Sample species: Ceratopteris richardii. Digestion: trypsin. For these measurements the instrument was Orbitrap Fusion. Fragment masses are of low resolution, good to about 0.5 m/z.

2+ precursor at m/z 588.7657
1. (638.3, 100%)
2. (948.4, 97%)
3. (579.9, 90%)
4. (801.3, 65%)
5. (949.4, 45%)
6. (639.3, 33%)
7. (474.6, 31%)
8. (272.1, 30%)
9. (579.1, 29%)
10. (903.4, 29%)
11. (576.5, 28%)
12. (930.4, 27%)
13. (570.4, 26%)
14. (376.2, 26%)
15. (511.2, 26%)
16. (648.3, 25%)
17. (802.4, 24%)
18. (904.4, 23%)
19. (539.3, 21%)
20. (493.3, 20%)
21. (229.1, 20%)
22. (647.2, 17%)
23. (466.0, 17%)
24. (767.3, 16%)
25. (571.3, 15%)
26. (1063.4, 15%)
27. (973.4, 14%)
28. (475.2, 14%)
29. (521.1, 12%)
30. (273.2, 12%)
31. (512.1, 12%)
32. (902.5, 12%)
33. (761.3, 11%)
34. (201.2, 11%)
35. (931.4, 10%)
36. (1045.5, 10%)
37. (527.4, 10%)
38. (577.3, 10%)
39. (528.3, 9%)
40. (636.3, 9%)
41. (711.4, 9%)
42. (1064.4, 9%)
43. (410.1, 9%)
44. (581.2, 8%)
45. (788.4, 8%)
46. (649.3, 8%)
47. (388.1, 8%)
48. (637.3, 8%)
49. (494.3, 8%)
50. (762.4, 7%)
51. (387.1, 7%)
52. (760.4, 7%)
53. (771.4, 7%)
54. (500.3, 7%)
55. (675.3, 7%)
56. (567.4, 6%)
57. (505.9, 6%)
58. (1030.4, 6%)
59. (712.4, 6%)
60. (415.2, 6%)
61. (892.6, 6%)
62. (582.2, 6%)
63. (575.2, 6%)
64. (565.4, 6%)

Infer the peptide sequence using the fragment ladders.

Since the precursor at m/z 588.7657 has charge 2+, its neutral mass is 1175.517 Da.

The y series goes from the C-terminus, and its starting value is water plus a proton (19.018):
y ion 581.2: +562.2 = a stretch that the mass alone does not identify
y ion 638.3: +57.1 = G
y ion 801.3: +163.0 = Y
y ion 948.4: +147.1 = F
y ion 1063.4: +115.0 = D
Going from the last y ion to the whole peptide (MH+): 113.1 = L/I

We read the b series from the N-terminus, starting from a proton (1.007):
b2 229.1: +228.1 = tentatively D + L/I, or E + V, or M + P, or N + N, order unknown
b3 376.2: +147.1 = F
b4 539.3: +163.1 = Y
b6 711.4: +172.1 = tentatively A + T, or D + G, order unknown
b8 973.4: +262.0 = tentatively D + F, or D + M(+15.99), or M + M, or V + Y, order unknown
b9 1030.4: +57.0 = G
Beyond the last b ion, up to the whole peptide (MH+, less water): 128.1 = K/Q

Between the cleavages of b 711.4 and y 581.2, by the precursor mass: 115.1 = D

Sequence with mass gaps: LDFYGD[262.0 Da]G(K/Q). Mass does not tell L from I, so L stands for either.

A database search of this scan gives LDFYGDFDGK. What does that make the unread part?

FD accounts for the 262.0 gap (calc. 262.095).
Its calculated mass is 1175.514 Da, and the precursor gives 1175.517.

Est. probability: 0.99
Ion assignments:
a2 201.2
b2 229.1
b3 376.2
y8(2+) 474.6
a4 511.2
b4 539.3
p-18(2+) 579.9
y5 581.2
y6 638.3
y6 isotope 639.3
b6 711.4
y7 801.3
y7 isotope 802.4
y8-18 930.4
y8 948.4
y8 isotope 949.4
b8 973.4
b9 1030.4
y9 1063.4
y9 isotope 1064.4